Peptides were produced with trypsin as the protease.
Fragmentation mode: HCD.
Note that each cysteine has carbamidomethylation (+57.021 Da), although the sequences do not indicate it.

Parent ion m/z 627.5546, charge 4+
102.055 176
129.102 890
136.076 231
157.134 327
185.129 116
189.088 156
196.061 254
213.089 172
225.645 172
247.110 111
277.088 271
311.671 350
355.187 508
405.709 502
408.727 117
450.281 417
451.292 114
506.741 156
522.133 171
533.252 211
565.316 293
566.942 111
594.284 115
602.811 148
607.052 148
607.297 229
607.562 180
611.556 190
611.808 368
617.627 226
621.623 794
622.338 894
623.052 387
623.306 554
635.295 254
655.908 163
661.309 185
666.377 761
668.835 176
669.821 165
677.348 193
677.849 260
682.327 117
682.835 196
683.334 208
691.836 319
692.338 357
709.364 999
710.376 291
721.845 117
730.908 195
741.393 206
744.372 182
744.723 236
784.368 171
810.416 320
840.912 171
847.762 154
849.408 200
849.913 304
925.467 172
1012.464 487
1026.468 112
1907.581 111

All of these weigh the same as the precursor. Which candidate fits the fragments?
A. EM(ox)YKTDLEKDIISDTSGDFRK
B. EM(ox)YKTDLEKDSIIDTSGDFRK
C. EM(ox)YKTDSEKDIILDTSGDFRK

The answer is A, EM(ox)YKTDLEKDIISDTSGDFRK.

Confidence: near certain
What each peak is: 102.055 -> a1, 129.102 -> y1-H2O, 136.076 -> imm Y, 189.088 -> internal-TS, 213.089 -> b2-CH4SO, 225.645 -> y3++, 277.088 -> b2, 311.671 -> y5++, 355.187 -> y6++, 405.709 -> y7++, 450.281 -> y3, 506.741 -> y9++, 565.316 -> y4, 611.556 -> prec-CH4SO++++, 611.808 -> prec-CH4SO++++ 13C, 622.338 -> y5, 623.052 -> prec-H2O++++, 623.306 -> prec-NH3++++, 635.295 -> b10++, 668.835 -> y12-NH3++, 677.348 -> y12++, 677.849 -> y12++ 13C, 682.835 -> b11-H2O++, 683.334 -> b11-H2O++ 13C, 691.836 -> b11++, 692.338 -> y6-NH3, 709.364 -> y6, 741.393 -> y13++, 744.372 -> y19+++, 810.416 -> y7, 849.408 -> b14++, 849.913 -> b14++ 13C, 1012.464 -> y9, 1026.468 -> b8